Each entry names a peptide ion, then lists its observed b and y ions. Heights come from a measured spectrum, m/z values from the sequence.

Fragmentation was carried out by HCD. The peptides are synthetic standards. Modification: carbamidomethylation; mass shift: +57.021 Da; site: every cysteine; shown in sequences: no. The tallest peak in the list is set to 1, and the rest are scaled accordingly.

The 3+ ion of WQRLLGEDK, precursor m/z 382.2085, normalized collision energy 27
BEGIN PEAKS
147.113, 0.28 y1
236.127, 0.02 b3 2+
262.140, 0.44 y2
292.669, 0.02 b4 2+
391.182, 0.01 y3
415.740, 0.12 y7 2+
448.204, 0.24 y4
479.769, 1.00 y8 2+
499.756, 0.02 b8 2+
561.288, 0.05 y5
584.330, 0.03 b4
674.372, 0.02 y6
697.414, 0.11 b5
END PEAKS

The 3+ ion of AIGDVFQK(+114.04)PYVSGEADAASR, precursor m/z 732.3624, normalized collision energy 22
BEGIN PEAKS
175.119, 0.02 y1
185.128, 0.16 b2
242.150, 0.03 b3
262.151, 0.02 y2
333.188, 0.03 y3
357.177, 0.10 b4
404.225, 0.05 y4
432.196, 0.07 y9 2+
456.245, 0.16 b5
481.731, 0.05 y10 2+
487.259, 0.02 b8 2+
519.252, 0.08 y5
590.289, 0.12 y6
603.314, 0.12 b6
611.789, 0.36 y12 2+
617.317, 0.08 b10 2+
666.851, 0.19 b11 2+
710.367, 0.13 b12 2+
719.332, 0.10 y7
731.372, 1.00 b7
732.857, 0.32 y13 2+
738.878, 0.03 b13 2+
776.353, 0.28 y8
796.887, 0.20 y14 2+
803.399, 0.05 b14 2+
838.918, 0.03 b15 2+
863.385, 0.57 y9
870.421, 0.60 y15 2+
896.431, 0.05 b16 2+
919.955, 0.18 y16 2+
931.950, 0.02 b17 2+
962.454, 0.12 y10
973.510, 0.18 b8
977.469, 0.11 y17 2+
1005.979, 0.87 y18 2+
1125.517, 0.03 y11
1222.570, 0.16 y12
1233.626, 0.04 b10
1332.695, 0.04 b11
END PEAKS

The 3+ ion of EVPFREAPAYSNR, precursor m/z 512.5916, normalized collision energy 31
BEGIN PEAKS
175.119, 0.03 y1
229.118, 0.04 b2
270.132, 0.01 y4 2+
289.162, 0.01 y2
354.177, 0.09 y6 2+
376.194, 0.10 y3
532.268, 0.03 y9 2+
539.257, 0.17 y4
605.802, 0.08 y10 2+
610.294, 0.13 y5
654.328, 1.00 y11 2+
707.347, 0.15 y6
778.384, 0.01 y7
829.420, 0.01 b7
907.427, 0.01 y8
END PEAKS

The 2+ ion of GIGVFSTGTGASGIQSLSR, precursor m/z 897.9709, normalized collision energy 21
BEGIN PEAKS
262.151, 0.33 y2
327.203, 0.50 b4
462.267, 0.33 y4
474.271, 0.50 b5
561.303, 0.17 b6
590.326, 0.33 y5
662.351, 0.17 b7
734.873, 0.67 y15 2+
760.431, 0.50 y7
784.407, 0.17 y16 2+
812.918, 0.50 y17 2+
820.420, 0.17 b9
847.463, 0.67 y8
918.500, 0.33 y9
948.479, 0.17 b11
975.522, 0.83 y10
1076.569, 0.33 y11
1133.591, 1.00 y12
1234.639, 0.50 y13
1321.671, 0.83 y14
1468.739, 0.67 y15
END PEAKS

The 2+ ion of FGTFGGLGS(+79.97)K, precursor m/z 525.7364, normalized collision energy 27
BEGIN PEAKS
147.113, 0.19 y1
205.097, 0.91 b2
306.145, 0.67 b3
314.111, 0.04 y2
371.133, 0.09 y3
373.168, 0.06 y7 2+
423.691, 0.13 y8 2+
484.217, 0.06 y4
541.238, 0.17 y5
598.260, 1.00 y6
745.328, 0.72 y7
846.376, 0.41 y8
903.397, 0.55 y9
END PEAKS

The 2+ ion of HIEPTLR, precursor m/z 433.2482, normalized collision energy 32
BEGIN PEAKS
175.119, 0.20 y1
243.655, 0.01 y4 2+
251.150, 0.41 b2
288.203, 0.02 y2
380.193, 0.06 b3
389.251, 0.02 y3
486.303, 0.85 y4
578.293, 0.03 b5
615.346, 1.00 y5
728.430, 0.78 y6
END PEAKS

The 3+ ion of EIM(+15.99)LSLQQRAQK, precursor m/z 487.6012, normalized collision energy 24
BEGIN PEAKS
147.113, 0.04 y1
243.134, 0.04 b2
315.688, 0.02 y5 2+
379.717, 0.09 y6 2+
390.169, 0.02 b3
436.259, 0.22 y7 2+
479.775, 0.98 y8 2+
502.310, 0.02 y4
536.317, 1.00 y9 2+
609.835, 0.79 y10 2+
630.368, 0.03 y5
666.377, 0.02 y11 2+
758.427, 0.03 y6
871.511, 0.01 y7
958.543, 0.02 y8
END PEAKS

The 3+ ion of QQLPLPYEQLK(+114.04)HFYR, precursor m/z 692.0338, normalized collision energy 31
BEGIN PEAKS
175.119, 0.04 y1
257.124, 0.12 b2
311.658, 0.02 y4 2+
338.182, 0.03 y2
370.208, 0.04 b3
485.251, 0.05 y3
553.299, 0.02 y7 2+
617.820, 0.05 y8 2+
622.310, 0.13 y4
699.352, 0.05 y9 2+
747.878, 1.00 y10 2+
804.420, 0.12 y11 2+
852.946, 0.40 y12 2+
864.448, 0.08 y5
909.489, 0.14 y13 2+
977.532, 0.06 y6
1105.590, 0.05 y7
1234.633, 0.04 y8
1494.749, 0.06 y10
END PEAKS